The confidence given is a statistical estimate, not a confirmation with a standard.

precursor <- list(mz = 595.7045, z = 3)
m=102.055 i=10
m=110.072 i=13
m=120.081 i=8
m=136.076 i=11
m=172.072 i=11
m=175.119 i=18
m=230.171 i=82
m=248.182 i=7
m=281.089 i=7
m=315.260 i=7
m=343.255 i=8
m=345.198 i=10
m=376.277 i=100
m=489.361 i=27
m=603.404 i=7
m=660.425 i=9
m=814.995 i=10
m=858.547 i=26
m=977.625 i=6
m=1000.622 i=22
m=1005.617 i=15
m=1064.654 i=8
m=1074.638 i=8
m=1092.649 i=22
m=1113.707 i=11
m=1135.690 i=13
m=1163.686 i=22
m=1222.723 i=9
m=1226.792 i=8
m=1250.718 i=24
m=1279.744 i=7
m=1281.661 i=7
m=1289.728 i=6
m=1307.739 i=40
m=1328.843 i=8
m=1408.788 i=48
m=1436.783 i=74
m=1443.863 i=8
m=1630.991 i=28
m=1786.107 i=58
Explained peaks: 175.12 = y1 +R | 343.26 = b1 +[TMT6plex]-I | 1000.62 = b5 | 1113.71 = b6 +L | 1226.79 = b7 +L | 315.26 = a1 | 230.17 = whole tag
Candidate: [TMT6plex]-IQGK[TMT6plex]DLLTPVSR
Chance of being right: 90%
Chemical formula: C74[13C]8H143N19[15N]2O22
Calculated monoisotopic mass: 1784.0926 Da
Bond coverage: 5 of 11
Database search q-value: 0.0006
From protein: Alpha-ketoglutarate-dependent dioxygenase FTO (FTO, Q9C0B1)
Protein positions: 85-96
Species: Homo sapiens
Observed mass: 1784.092 Da
Order taken from the database: Q2-D5, T8-S11

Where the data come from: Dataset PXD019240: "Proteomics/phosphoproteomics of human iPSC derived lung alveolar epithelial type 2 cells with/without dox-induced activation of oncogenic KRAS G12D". The analysed material came from Homo sapiens. The sample: strain: iPSC line with NKX2-1 GFP and SFTPC tdTomato reporters; material: iPSC-derived alveolar epithelial type 2 cells; genotype: doxycycline-inducible KRAS G12D in AAVS1; extract: whole proteome; tmt mix: doxycycline vs vehicle. Digestion enzyme: trypsin. MS used: Q Exactive HF-X. Charge deconvolution was applied to those fragments whose charge was readable.